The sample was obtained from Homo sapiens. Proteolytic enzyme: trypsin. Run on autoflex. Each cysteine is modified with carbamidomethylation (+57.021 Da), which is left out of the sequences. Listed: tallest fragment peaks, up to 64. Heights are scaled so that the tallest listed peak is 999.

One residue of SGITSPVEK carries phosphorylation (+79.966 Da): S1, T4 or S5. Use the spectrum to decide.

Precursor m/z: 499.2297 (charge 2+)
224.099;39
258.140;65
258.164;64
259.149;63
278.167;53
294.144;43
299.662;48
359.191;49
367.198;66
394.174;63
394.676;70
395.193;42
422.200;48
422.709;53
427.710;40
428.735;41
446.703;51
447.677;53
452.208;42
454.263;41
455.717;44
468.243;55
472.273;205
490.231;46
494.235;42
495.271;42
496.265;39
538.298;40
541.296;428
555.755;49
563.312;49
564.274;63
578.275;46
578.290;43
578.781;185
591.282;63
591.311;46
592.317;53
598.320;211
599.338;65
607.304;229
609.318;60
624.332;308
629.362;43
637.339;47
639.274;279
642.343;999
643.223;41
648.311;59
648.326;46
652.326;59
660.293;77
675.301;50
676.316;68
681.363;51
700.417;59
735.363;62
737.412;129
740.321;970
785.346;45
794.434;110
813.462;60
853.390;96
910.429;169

Placement on S5 fits b4 at 359.191 and y5 at 639.274; placement on T4 does not. Placement on S5 fits y5 at 639.274, y6 at 740.321 and y8 at 910.429; placement on S1 does not. The site turns out to be S5: SGITS[Phospho]PVEK.

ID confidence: secure, 99%
Peak annotations: 642.34 [y6-H3PO4], 740.32 [y6], 541.30 [y5-H3PO4], 624.33 [b7-H3PO4], 639.27 [y5], 472.27 [y4], 910.43 [y8], 853.39 [y7], 359.19 [b4], 490.23 [prec-H2O++], 455.72 [y8++], 454.26 [y4-H2O]